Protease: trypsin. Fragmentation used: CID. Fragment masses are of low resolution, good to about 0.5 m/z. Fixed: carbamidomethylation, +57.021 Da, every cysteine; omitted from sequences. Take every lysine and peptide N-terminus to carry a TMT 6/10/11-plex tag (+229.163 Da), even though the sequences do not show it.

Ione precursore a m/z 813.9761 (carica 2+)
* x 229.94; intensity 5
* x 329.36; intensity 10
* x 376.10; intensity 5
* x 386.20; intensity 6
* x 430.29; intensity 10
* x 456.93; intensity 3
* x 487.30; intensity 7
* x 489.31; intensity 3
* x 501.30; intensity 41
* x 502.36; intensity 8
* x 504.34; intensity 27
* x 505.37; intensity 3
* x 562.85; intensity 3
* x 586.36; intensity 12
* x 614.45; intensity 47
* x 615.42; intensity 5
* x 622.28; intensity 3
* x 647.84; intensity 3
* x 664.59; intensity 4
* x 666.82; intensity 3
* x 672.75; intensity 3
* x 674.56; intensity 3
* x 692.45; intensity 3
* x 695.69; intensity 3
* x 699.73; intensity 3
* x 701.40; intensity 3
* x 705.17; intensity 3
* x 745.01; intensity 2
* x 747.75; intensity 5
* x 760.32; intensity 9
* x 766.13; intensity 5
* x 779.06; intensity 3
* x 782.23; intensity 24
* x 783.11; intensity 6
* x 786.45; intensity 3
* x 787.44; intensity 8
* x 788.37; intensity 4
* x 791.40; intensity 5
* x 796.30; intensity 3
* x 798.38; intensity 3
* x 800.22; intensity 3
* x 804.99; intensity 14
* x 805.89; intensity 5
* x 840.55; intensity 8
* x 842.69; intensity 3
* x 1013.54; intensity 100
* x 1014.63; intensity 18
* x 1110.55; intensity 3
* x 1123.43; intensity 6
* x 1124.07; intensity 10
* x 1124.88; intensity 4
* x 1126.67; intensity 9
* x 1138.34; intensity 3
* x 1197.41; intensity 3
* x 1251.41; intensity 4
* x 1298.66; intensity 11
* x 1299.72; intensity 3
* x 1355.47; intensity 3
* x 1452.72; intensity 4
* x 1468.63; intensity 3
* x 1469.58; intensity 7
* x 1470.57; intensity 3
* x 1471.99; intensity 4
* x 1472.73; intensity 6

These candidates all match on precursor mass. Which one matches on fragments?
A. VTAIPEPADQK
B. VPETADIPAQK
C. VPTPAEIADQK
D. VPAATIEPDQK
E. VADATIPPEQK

A, that is, VTAIPEPADQK. The counts of b and y ions that match are 14 for A, 8 for B, 8 for C, 7 for D and 9 for E.

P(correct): 0.99
Peak annotations:
mz,ion
329.36,b1
430.29,b2
487.30,y2-NH3
501.30,b3
502.36,b3 isotope
504.34,y2
505.37,y2 isotope
586.36,a4
614.45,b4
615.42,b4 isotope
787.44,y5
788.37,y5 isotope
804.99,precursor-H2O 2+
840.55,b6
1013.54,y7
1014.63,y7 isotope
1126.67,y8
1298.66,y10
1299.72,y10 isotope